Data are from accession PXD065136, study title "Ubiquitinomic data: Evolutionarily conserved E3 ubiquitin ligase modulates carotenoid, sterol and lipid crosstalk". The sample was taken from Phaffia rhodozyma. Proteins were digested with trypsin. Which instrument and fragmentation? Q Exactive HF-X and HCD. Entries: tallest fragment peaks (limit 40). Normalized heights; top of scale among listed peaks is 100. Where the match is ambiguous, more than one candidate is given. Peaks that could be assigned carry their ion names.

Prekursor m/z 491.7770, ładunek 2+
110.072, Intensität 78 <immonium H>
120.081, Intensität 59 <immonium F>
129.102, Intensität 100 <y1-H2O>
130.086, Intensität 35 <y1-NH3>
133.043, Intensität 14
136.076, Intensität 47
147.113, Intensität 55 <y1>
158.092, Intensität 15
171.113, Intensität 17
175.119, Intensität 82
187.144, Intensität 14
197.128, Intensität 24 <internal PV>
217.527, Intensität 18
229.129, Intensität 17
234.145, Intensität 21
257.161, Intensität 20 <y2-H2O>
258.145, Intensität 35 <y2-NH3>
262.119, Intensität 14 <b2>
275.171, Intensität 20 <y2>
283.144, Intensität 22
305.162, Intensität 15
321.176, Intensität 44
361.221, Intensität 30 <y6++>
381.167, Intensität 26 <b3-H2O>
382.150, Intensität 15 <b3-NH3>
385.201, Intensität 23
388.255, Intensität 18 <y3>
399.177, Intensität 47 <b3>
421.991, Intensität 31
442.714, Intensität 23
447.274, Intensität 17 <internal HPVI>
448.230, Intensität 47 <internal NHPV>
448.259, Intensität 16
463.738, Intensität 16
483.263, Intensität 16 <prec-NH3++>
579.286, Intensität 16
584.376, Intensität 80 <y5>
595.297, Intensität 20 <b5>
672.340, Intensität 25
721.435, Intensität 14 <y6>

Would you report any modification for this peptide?
No reportable modification.

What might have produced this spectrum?
FNHPVIQK 0.99

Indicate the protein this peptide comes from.
Aldo/keto reductase family proteins (A0A0F7SQ73), residues 212 to 219.

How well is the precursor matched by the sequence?
The theoretical value, m/z 491.7771, yields a relative error of -0.2 ppm.

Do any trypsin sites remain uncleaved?
None present.

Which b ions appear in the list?
b2, b3 and b5.